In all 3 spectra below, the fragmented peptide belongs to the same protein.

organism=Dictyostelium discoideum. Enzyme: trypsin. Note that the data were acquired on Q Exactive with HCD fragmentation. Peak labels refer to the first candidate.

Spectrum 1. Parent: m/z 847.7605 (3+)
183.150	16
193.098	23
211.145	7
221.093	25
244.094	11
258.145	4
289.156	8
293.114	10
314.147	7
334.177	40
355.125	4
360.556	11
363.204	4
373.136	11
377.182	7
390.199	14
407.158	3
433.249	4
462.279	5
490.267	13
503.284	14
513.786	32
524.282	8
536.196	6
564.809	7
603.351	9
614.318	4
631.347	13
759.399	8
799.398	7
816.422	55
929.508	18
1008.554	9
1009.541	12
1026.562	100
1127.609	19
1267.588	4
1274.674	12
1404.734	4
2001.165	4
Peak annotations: 390.199 y3 +NEK, 503.284 y4 +L, 631.347 y5 +Q, 759.399 y6 +Q, 816.422 y7 +G, 929.508 y8 +L, 1026.562 y9 +P, 513.786 y9^2+, 1127.609 y10 +T, 1274.674 y11 +F, 221.093 b2 +GY, 334.177 b3 +I, 433.249 b4 +V, 490.267 b5 +G, 603.351 b6 +I, 1267.588 b11, 258.145 y2-H2O, 614.318 y5-NH3, 799.398 y7-NH3, 1008.554 y9-H2O, 1009.541 y9-NH3, 193.098 a2, 183.150 internal PL-CO, 211.145 internal PL, 244.094 internal EN, 293.114 internal YE, 314.147 internal GQQ, 355.125 internal ENE-H2O, 373.136 internal ENE, 407.158 internal YEN, 524.282 internal PLGQQ, 536.196 internal YENE
Leading candidate: GYIVGIYENEEFTPLGQQLNEK - 99%

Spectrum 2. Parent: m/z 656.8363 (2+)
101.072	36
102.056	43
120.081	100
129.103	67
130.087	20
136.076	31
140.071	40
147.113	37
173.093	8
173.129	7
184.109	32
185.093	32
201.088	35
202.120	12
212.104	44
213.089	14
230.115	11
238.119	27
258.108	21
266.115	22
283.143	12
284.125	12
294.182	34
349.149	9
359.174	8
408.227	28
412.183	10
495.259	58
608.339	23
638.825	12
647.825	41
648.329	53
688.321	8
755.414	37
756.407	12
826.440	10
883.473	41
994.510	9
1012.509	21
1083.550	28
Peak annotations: 147.113 y1 +K, 294.182 y2 +F, 408.227 y3 +N, 495.259 y4 +S, 608.339 y5 +L, 755.414 y6 +F, 826.440 y7 +A, 883.473 y8 +G, 1012.509 y9 +E, 1083.550 y10 +A, 230.115 b2 +QT, 129.103 y1-H2O, 130.087 y1-NH3, 994.510 y9-H2O, 212.104 b2-H2O, 213.089 b2-NH3, 283.143 b3-H2O, 284.125 b3-NH3, 412.183 b4-H2O, 101.072 a1, 202.120 a2, 647.825 prec-H2O^2+, 648.329 prec-NH3^2+, 173.093 internal TA, 201.088 internal AE, 258.108 internal AEG, 102.056 Imm-E, 120.081 Imm-F
Leading candidate: QTAEGAFLSNFK - 99%

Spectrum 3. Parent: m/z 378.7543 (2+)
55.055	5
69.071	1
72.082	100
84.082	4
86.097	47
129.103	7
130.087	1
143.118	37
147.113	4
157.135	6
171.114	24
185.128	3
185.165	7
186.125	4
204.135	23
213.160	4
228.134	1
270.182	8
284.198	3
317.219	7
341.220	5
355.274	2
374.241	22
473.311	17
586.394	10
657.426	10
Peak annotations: 147.113 y1 +K, 204.135 y2 +G, 317.219 y3 +L, 374.241 y4 +G, 473.311 y5 +V, 586.394 y6 +I, 657.426 y7 +A, 171.114 b2 +VA, 284.198 b3 +I, 129.103 y1-H2O, 130.087 y1-NH3, 186.125 y2-H2O, 143.118 a2, 157.135 internal AI-CO, 185.128 internal AI, 185.165 internal IV-CO, 213.160 internal IV, 228.134 internal GLG, 270.182 internal IVG, 341.220 internal AIVG, 72.082 Imm-V, 84.082 Imm-K-NH3, 86.097 Imm-L/I
Leading candidate: VAIVGLGK - 99%

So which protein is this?
Cytosol aminopeptidase (lap, Q5V9F0).

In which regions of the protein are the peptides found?
GYIVGIYENEEFTPLGQQLNEK (37-58), VAIVGLGK (92-99), QTAEGAFLSNFK (144-155).

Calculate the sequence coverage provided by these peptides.
8% coverage, from 42 of 520 residues.